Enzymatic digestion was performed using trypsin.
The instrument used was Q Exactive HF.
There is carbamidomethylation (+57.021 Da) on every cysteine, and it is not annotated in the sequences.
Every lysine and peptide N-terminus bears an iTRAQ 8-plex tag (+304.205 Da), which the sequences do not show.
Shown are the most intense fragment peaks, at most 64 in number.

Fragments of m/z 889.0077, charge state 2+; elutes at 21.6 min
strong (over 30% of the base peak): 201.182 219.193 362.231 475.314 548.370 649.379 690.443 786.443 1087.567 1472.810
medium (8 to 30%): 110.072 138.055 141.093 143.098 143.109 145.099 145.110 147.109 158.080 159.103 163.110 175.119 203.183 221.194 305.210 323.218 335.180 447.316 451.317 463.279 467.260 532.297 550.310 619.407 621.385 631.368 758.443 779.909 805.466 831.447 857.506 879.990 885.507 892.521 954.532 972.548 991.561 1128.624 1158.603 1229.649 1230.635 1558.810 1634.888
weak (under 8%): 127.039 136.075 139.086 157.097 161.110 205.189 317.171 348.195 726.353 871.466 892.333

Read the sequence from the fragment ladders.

Precursor m/z 889.0077 at 2+ works out to 1776.001 Da neutral mass.

y ladder as read from the C-terminus, with water plus a proton (19.018) as the base:
y1 451.317: +432.299 = K(+304.21)
y2 548.370: +97.053 = P
y3 619.407: +71.037 = A
y4 690.443: +71.036 = A
y5 805.466: +115.023 = maybe D
y(n) 991.561: +186.095 = possibly W, or S + V (order not shown)
y(n) 1128.624: +137.063 = H
MH+ exceeds the last y ion by 648.38, corresponding to residues left unassigned

From the N-terminus, the b series, with one proton (1.007) as its origin:
b1 362.231: +361.224 = G with the terminal +304.21
b2 463.279: +101.048 = T
b3 550.310: +87.031 = S
b4 649.379: +99.069 = V
b5 786.443: +137.064 = H
b6 885.507: +99.064 = V
b7 972.548: +87.041 = S
b8 1087.567: +115.019 = maybe D
b9 1158.603: +71.036 = A
b10 1229.649: +71.046 = A
Delta mass, final b ion to full peptide (MH+ minus water): 529.35 = possibly K(+304.21) + P (order not shown)

Reading, N- to C-terminus: GTSVHVS[115.019 Da]AAPK (unresolved stretches are given as masses).

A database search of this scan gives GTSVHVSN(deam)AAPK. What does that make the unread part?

- N(deam): calculated 115.027, observed 115.019
Its calculated mass is 1775.999 Da, and the precursor gives 1776.001.

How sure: 99%
Annotation:
110.072 → Imm-H
305.210 → whole tag
362.231 → b_1
451.317 → y_1
463.279 → b_2
532.297 → b_3-18
548.370 → y_2
550.310 → b_3
619.407 → y_3
621.385 → a_4
631.368 → b_4-18
649.379 → b_4
690.443 → y_4
758.443 → a_5
786.443 → b_5
805.466 → y_5
857.506 → a_6
879.990 → p-18(2+)
885.507 → b_6
892.521 → y_6
954.532 → b_7-18
972.548 → b_7
991.561 → y_7
1087.567 → b_8
1128.624 → y_8
1158.603 → b_9
1229.649 → b_10